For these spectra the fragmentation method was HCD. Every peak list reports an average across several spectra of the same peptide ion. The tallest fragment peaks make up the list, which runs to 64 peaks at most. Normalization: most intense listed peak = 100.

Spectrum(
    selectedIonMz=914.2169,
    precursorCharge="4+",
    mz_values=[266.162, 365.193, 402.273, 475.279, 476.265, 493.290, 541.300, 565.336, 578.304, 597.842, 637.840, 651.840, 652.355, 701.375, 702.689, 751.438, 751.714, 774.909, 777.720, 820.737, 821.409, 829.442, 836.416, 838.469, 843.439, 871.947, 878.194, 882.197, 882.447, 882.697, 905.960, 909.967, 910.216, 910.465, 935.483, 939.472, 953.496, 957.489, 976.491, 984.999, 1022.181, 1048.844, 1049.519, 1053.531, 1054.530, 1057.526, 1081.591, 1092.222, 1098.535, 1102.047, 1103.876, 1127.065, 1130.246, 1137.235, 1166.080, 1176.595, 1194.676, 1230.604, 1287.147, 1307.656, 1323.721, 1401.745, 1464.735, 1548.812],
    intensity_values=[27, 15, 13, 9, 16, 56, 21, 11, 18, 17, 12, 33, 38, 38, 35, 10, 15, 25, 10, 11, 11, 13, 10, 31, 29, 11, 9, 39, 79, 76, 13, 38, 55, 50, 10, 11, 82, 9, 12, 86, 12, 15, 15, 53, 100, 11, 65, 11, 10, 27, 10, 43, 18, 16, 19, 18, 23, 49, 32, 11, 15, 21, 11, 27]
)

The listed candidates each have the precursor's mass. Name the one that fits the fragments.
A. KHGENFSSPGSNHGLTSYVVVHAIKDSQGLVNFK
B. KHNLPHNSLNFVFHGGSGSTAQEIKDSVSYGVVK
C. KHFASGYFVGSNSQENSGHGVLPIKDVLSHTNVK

Answer: B (KHNLPHNSLNFVFHGGSGSTAQEIKDSVSYGVVK). Matched b and y ion counts: 2 for A, 39 for B and 3 for C.

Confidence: 0.99
Peak identities:
402.273 y4
565.336 y5
751.438 y7
838.469 y8
953.496 y9
1081.591 y10
541.300 y10^2
1194.676 y11
597.842 y11^2
1323.721 y12
984.999 y20^2
1053.531 y21^2
702.689 y21^3
1127.065 y22^2
751.714 y22^3
1176.595 y23^2
976.491 y28^3
1022.181 y29^3
1054.530 y30^3
1092.222 y31^3
1130.246 y32^3
882.197 y33^4
266.162 b2
493.290 b4
578.304 b10^2
651.840 b11^2
1401.745 b12
701.375 b12^2
1548.812 b13
774.909 b13^2
843.439 b14^2
871.947 b15^2
1102.047 b21^2
1166.080 b22^2
777.720 b22^3
1230.604 b23^2
820.737 b23^3
1287.147 b24^2
939.472 b26^3
1103.876 b31^3
935.483 y9-H2O
475.279 b4-H2O
476.265 b4-NH3
910.465 b8-H2O
1057.526 b20-H2O^2
909.967 precursor-NH3^4
365.193 HNL internal
882.447 y33^4 13C
882.697 y33^4 13C2
910.216 precursor-NH3^4 13C